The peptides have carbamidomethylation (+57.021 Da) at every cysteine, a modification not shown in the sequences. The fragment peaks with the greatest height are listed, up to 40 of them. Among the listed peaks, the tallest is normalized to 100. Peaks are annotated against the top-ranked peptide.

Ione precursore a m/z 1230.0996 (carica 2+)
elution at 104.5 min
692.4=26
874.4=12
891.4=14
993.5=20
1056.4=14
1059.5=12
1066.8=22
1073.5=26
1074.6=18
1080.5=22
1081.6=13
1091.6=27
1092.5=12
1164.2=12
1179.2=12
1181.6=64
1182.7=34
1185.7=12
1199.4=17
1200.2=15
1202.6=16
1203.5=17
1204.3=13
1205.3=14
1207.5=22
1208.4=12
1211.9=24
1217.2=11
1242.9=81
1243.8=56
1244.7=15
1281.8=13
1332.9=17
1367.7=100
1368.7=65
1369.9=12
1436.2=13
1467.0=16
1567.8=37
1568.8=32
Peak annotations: 692.4 (y(7)) | 993.5 (y(10)) | 1080.5 (y(11)) | 1181.6 (y(12)) | 1367.7 (y(14)) | 1567.8 (y(16)) | 1164.2 (y(24)(2+)) | 891.4 (b(9)) | 1091.6 (b(11)) | 874.4 (b(9)-17) | 1073.5 (b(11)-18) | 1081.6 (y(11) iso1) | 1092.5 (b(11) iso1) | 1182.7 (y(12) iso1) | 1368.7 (y(14) iso1) | 1568.8 (y(16) iso1)
ID: MSGDLSSNVTVSVTSSTISSNVASK with an M+1 precursor (moderate, 75%); MSGDLSSN(+0.98)VTVSVTSSTISSNVASK (very weak, 10%); another sequence or form (very weak, 15%)
A deamidated peptide is hard to tell from a heavier isotope of the unmodified one.
From protein: Keratin, type II cytoskeletal 2 epidermal (KRT2, P35908)
Location: 491-515
Precursor neutral mass: 2458.185 Da (M+1 peak)

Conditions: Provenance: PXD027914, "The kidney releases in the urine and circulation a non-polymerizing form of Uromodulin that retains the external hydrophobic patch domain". The material is from Homo sapiens. Sample details: method: Orbitrap Fusion Lumos, trypsin digest, CID. The proteins had been digested by trypsin. These are CID spectra. Low-resolution MS/MS; allow 0.5 m/z on fragment masses.